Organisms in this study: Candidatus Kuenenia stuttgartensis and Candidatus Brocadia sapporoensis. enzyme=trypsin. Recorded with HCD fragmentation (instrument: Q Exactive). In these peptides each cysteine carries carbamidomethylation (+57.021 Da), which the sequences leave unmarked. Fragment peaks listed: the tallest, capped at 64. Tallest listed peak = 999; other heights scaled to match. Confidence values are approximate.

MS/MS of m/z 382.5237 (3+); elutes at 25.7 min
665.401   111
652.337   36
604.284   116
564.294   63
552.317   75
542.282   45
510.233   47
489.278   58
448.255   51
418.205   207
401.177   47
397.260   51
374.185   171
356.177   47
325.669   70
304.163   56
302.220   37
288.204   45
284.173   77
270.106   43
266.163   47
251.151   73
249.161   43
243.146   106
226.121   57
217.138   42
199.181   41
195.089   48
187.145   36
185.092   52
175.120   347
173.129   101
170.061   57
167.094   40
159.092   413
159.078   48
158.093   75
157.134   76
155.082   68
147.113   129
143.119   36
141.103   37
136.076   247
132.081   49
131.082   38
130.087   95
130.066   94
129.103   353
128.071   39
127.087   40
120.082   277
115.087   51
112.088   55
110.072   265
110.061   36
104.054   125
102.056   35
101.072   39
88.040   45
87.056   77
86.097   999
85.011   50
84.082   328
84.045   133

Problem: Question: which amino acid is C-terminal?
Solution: R = arginine.

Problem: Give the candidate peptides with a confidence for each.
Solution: {"NKMPAWNER": "99%"}

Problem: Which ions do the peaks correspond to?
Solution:
* 84.045 = immonium E-H2O
* 84.082 = immonium K-NH3
* 87.056 = a1+
* 102.056 = immonium E
* 104.054 = immonium M
* 112.088 = immonium R-NH3
* 158.093 = y1-NH3+
* 159.092 = immonium W
* 175.120 = y1+
* 226.121 = b2-NH3+
* 243.146 = b2+
* 304.163 = y2+
* 356.177 = b3-H2O+
* 374.185 = b3+
* 401.177 = y3-NH3+
* 418.205 = y3+
* 542.282 = b5+
* 604.284 = y4+